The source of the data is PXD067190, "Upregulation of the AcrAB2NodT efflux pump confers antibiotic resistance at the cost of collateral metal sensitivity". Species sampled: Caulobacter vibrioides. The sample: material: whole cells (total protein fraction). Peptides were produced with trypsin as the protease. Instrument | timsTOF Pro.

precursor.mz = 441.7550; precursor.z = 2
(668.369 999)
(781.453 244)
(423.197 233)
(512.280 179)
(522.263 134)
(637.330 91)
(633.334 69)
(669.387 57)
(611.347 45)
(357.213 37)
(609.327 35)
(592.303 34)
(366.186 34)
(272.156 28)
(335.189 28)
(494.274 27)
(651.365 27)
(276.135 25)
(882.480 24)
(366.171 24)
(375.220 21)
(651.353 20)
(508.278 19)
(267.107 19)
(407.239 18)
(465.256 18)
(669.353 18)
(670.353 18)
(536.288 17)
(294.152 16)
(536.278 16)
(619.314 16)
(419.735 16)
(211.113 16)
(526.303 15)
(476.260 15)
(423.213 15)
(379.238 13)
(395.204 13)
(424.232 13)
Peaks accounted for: y_3 at 375.220 | y_4 at 512.280 | y_5 at 611.347 | y_6 at 668.369 | y_7 at 781.453 | b_3 at 272.156 | b_6 at 637.330 | y_3-H2O at 357.213 | y_4-H2O at 494.274 | b_6-H2O at 619.314 | HE internal at 267.107 | GVH internal at 294.152 | LGVH internal at 407.239 | GVHE internal at 423.197
Sequences that fit: {"TLGVHEVK": "99%"}
Cleavages seen: 6 of 7